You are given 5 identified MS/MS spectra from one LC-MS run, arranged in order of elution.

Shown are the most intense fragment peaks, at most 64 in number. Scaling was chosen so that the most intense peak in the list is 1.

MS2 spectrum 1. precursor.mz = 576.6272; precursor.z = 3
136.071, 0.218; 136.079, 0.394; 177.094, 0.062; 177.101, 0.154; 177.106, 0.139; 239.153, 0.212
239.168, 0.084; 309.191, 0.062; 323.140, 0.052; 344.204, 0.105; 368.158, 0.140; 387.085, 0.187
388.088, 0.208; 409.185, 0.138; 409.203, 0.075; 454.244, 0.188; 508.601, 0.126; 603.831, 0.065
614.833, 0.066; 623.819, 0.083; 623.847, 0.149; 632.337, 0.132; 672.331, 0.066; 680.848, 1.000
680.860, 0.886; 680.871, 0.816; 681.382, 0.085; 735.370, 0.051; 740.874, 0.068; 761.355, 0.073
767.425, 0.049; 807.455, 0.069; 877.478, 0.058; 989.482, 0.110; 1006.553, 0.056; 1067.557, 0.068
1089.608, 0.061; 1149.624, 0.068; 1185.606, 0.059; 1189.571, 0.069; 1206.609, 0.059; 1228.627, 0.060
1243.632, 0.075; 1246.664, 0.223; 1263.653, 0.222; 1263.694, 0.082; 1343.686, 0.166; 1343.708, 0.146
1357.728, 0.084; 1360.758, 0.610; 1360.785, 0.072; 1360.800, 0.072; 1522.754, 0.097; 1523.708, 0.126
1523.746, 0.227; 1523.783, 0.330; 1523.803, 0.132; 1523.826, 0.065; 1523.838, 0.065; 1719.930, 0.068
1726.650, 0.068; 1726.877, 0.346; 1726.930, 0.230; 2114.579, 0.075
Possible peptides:
#1 GFYPGSIEVRWFRN [90%]
Share of listed intensity explained: 24%
Peak identities: 877.478: y6, 603.831: y9^2, 1263.653: y10, 632.337: y10^2, 680.860: y11^2, 454.244: y11^3, 1523.783: y12, 368.158: b3, 989.482: y7-NH3, 623.819: y10-NH3^2, 1343.686: y11-NH3, 177.101: a2

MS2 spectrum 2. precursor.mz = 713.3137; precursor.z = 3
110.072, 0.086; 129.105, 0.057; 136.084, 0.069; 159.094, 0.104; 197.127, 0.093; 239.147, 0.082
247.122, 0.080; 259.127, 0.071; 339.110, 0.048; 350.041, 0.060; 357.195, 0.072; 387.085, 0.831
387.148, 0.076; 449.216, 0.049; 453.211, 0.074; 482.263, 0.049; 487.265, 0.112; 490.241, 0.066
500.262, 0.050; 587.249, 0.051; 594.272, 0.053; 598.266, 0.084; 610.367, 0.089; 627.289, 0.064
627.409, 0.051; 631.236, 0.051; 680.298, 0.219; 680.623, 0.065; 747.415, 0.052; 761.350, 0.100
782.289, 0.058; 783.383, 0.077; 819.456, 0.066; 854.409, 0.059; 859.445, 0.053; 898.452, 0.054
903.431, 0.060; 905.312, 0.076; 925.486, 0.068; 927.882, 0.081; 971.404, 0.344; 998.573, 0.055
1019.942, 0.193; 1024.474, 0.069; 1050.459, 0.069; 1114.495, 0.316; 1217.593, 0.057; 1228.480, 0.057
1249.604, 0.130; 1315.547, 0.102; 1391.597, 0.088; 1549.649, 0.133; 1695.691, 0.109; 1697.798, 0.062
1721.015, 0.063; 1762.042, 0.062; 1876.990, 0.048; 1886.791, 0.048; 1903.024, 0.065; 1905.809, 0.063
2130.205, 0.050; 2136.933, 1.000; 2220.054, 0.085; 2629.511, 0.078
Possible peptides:
#1 VPSAEDFYDCRVEHWGLD [90%]
Share of listed intensity explained: 18%
Peak identities: 627.289: y5, 1114.495: y9, 927.882: y15^2, 971.404: y16^2, 1019.942: y17^2, 197.127: b2, 110.072: Imm-H, 159.094: Imm-W

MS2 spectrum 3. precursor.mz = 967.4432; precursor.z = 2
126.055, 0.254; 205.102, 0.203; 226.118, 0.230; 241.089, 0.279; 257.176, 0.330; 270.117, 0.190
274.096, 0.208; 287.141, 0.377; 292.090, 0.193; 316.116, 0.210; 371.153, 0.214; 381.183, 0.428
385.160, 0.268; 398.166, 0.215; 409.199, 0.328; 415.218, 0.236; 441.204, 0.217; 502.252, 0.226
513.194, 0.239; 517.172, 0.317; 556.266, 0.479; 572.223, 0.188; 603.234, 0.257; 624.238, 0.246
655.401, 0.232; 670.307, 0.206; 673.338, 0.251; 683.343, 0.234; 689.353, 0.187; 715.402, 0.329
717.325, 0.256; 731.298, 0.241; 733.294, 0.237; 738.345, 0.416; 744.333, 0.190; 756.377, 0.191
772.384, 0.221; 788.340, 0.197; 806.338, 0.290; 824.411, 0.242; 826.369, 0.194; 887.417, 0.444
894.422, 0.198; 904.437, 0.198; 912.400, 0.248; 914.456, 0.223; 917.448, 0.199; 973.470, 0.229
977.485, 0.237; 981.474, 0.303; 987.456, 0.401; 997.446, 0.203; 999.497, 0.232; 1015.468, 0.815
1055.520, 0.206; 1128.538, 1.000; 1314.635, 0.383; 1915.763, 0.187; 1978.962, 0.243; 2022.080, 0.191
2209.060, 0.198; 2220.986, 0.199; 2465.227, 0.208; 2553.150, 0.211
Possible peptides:
#1 VDGHFVTMQIWDTAGQE [90%]
Share of listed intensity explained: 28%
Peak identities: 806.338: y7, 756.377: b7, 887.417: b8, 1015.468: b9, 1128.538: b10, 1314.635: b11, 316.116: y3-NH3, 603.234: y6-NH3, 788.340: y7-H2O, 738.345: b7-H2O, 997.446: b9-H2O, 556.266: b10-NH3^2

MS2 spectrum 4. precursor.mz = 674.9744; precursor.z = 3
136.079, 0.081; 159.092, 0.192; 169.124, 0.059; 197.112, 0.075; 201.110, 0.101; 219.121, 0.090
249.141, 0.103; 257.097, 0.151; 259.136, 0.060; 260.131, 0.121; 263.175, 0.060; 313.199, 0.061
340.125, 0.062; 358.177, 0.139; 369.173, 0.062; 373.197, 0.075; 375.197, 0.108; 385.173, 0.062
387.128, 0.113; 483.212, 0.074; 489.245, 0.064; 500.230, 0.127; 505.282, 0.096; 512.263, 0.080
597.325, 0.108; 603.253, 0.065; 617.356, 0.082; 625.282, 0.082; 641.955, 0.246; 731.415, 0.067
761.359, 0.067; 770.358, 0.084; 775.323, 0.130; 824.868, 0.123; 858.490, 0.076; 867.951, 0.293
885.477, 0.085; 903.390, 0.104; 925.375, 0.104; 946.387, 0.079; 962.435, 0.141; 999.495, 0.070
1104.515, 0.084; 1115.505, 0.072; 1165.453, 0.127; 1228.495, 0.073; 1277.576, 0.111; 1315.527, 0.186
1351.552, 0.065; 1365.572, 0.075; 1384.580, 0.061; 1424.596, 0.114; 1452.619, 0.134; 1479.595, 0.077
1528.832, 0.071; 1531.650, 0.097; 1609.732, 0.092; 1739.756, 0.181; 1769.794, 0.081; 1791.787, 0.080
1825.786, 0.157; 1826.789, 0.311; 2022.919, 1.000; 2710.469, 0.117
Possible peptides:
#1 VPSAEDFYDCRVEHWGL [90%]
Share of listed intensity explained: 35%
Peak identities: 375.197: y3, 512.263: y4, 999.495: y8, 1277.576: y10, 1739.756: y14, 1826.789: y15, 962.435: y16^2, 641.955: y16^3, 824.868: b14^2, 1365.572: b12-NH3, 2022.919: precursor, 159.092: Imm-W

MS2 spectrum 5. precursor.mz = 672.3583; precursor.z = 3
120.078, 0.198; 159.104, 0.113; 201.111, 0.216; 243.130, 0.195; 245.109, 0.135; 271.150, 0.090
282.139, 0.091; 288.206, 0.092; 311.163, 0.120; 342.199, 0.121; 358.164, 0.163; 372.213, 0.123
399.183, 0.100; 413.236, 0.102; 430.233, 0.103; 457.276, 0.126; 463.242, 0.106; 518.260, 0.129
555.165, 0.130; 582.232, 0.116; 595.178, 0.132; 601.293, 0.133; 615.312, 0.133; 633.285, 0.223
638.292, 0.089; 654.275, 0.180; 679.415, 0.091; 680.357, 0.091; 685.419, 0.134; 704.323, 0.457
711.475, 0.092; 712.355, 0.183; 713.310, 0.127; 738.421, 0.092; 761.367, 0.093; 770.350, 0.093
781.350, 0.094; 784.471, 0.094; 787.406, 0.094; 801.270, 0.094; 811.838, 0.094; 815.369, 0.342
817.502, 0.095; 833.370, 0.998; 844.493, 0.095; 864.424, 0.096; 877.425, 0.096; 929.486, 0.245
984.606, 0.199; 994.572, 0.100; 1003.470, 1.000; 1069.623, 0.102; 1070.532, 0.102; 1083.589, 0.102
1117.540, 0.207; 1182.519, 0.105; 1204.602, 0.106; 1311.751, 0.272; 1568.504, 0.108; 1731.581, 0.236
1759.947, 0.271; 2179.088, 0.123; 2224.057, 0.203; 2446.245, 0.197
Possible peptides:
#1 DIKKILDSVGIEADDDRL [99%]
Share of listed intensity explained: 36%
Peak identities: 288.206: y2, 518.260: y4, 633.285: y5, 704.323: y6, 833.370: y7, 1003.470: y9, 711.475: b6, 457.276: b8^2, 1069.623: b10, 1311.751: b12, 864.424: b16^2, 815.369: y7-H2O

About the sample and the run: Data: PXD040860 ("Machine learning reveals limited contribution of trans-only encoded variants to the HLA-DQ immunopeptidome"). The sample analysed here came from Homo sapiens. Sample details: run type: fraction series; strain: IHW09052; material: HLA-homozygous B lymphoblastoid cells; medium: RPMI with 15% fetal bovine serum and sodium pyruvate; extract: HLA-DQ-bound peptides (SPVL3 antibody affinity eluate); fraction: RP-HPLC fraction 24. Digestion: none; peptides measured without protease treatment. Acquisition instrument: TripleTOF 5600.